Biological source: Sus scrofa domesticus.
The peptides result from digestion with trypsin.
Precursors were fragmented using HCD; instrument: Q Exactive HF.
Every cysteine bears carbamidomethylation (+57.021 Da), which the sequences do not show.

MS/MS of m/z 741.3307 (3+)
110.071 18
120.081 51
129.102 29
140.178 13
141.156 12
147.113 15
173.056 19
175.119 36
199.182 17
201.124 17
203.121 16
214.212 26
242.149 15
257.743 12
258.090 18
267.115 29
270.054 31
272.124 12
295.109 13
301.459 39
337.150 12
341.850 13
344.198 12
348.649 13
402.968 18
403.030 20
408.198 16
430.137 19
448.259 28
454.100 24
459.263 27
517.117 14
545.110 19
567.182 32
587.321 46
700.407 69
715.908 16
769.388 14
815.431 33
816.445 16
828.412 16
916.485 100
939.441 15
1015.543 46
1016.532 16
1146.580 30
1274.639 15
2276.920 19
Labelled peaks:
y1 +R 175.119
y4 +NAV 459.263
y5 +Q 587.321
y6 +L 700.407
y7 +D 815.431
y8 +T 916.485
y9 +V 1015.543
y10 +M 1146.580
y11 +Q 1274.639
b2 +GD 173.056
b3 +V 272.124
Likeliest peptide: GDVCQDCIQMVTDLQNAVR
Conf.: 90%
Chemical formula: C88H148N28O33S3
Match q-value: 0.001